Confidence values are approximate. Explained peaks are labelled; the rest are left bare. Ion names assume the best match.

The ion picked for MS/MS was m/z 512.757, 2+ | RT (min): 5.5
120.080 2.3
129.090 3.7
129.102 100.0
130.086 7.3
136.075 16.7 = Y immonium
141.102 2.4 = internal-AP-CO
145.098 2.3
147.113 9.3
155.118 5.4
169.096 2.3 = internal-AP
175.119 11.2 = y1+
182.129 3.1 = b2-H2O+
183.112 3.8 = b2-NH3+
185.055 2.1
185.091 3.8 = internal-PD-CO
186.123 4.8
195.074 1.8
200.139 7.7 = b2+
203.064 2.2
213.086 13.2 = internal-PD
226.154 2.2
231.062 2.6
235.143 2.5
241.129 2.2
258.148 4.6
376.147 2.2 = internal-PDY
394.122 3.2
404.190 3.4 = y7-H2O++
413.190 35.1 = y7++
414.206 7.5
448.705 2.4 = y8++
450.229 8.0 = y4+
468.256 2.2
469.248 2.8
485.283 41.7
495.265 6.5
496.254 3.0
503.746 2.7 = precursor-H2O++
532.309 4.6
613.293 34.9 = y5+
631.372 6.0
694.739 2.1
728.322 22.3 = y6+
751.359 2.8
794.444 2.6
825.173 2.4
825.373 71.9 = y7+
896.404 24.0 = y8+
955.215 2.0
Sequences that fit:
1. KAPDYSSTR, 99%
PTMs: none
Elemental formula: C43H69N13O16
Calculated monoisotopic mass: 1023.4985 Da
Share of listed intensity explained: 53%
Cleavages seen: 6 of 8
Observed mass: 1023.499 Da
Stretches of unproven order: S6-T8

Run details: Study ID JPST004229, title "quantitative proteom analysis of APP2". The sample originates from Arabidopsis thaliana. Digest: trypsin. The peptide ions were fragmented by HCD; the mass spectrometer was Orbitrap Exploris 480.